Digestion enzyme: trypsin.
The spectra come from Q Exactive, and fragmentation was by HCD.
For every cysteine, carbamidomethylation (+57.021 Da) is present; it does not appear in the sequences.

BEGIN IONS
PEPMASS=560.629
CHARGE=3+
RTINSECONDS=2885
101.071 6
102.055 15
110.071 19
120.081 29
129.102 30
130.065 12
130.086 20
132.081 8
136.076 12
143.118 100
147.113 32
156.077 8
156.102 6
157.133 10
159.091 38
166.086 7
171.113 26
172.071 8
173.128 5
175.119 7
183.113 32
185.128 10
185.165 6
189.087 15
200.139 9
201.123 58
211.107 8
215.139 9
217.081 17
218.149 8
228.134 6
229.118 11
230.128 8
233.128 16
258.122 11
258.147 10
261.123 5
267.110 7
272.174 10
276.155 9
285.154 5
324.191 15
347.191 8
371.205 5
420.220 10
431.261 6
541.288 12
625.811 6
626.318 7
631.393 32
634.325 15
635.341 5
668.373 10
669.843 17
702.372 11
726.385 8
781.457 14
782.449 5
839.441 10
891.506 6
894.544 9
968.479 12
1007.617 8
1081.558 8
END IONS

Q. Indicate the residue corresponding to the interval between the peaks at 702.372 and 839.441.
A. gap=137.069; residue=histidine (H); residue mass=137.059

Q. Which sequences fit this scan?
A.
  EVLAWLEHNQLAEK (0.99)

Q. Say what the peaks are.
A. 147.11 y(1); 276.16 y(2); 347.19 y(3); 702.37 y(6); 839.44 y(7); 420.22 y(7)++; 968.48 y(8); 1081.56 y(9); 541.29 y(9)++; 634.33 y(10)++; 669.84 y(11)++; 726.39 y(12)++; 229.12 b(2); 129.10 y(1)-H2O; 130.09 y(1)-NH3; 258.15 y(2)-H2O; 625.81 y(10)-NH3++; 211.11 b(2)-H2O; 324.19 b(3)-H2O; 102.06 a(1); 201.12 a(2); 371.21 internal LAW; 101.07 Imm-Q; 110.07 Imm-H; 159.09 Imm-W; 626.32 y(10)-NH3++ isotope
Apparently also in the isolation window: AVSEGNLLLLHEALAK, charge 3, m/z 559.99; its peaks: 171.11 b(2); 218.15 y(2); 668.37 y(6); 781.46 y(7); 894.54 y(8); 1007.62 y(9)